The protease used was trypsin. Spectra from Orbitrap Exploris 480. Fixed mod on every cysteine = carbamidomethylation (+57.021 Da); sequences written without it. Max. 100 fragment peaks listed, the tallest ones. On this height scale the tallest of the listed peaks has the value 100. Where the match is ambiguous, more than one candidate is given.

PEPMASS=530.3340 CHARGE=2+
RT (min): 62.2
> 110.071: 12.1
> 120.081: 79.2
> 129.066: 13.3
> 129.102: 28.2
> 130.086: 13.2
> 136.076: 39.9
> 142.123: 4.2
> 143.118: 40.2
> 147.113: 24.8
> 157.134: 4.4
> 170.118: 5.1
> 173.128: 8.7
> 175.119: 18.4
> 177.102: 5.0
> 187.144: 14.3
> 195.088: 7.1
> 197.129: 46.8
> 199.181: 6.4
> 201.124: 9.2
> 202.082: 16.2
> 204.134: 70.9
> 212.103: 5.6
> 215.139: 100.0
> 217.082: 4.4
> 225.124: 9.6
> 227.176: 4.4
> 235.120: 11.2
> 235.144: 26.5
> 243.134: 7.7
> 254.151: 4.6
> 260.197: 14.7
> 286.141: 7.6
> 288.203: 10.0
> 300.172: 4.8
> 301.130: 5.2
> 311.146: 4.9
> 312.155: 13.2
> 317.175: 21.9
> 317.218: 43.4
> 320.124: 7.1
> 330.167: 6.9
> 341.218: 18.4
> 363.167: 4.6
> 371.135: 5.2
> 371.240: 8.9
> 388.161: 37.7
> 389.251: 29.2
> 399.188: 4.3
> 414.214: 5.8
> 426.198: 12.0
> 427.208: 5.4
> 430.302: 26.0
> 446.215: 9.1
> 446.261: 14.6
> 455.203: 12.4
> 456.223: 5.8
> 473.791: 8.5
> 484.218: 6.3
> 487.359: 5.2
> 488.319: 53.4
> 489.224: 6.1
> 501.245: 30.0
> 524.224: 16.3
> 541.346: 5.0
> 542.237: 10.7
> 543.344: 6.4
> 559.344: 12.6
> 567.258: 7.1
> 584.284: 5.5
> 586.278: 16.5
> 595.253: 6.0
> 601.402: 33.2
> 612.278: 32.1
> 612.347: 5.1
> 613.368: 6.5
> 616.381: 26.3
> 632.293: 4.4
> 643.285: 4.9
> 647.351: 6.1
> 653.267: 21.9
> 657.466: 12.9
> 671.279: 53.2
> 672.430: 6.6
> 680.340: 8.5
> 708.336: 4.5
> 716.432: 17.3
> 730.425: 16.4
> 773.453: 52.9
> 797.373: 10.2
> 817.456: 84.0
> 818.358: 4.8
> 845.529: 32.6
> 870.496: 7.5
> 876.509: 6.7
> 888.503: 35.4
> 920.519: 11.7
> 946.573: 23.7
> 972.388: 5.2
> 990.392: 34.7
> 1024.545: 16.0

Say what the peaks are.
129.102 [y1-H2O] | 130.086 [y1-NH3] | 147.113 [y1] | 187.144 [a2] | 197.129 [b2-H2O] | 215.139 [b2] | 254.151 [b3-H2O] | 473.791 [y9^2+] | 487.359 [y4] | 657.466 [y6] | 845.529 [y8] | 946.573 [y9]

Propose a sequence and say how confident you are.
- LTGMGIVLKK (very high, 98%)

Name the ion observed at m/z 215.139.
What appears at m/z 215.139 is b2, namely the first 2 residues (LT), charge 1+.

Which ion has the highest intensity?
The identity of the m/z 215.139 peak is b2: the first 2 residues (LT), charge 1+.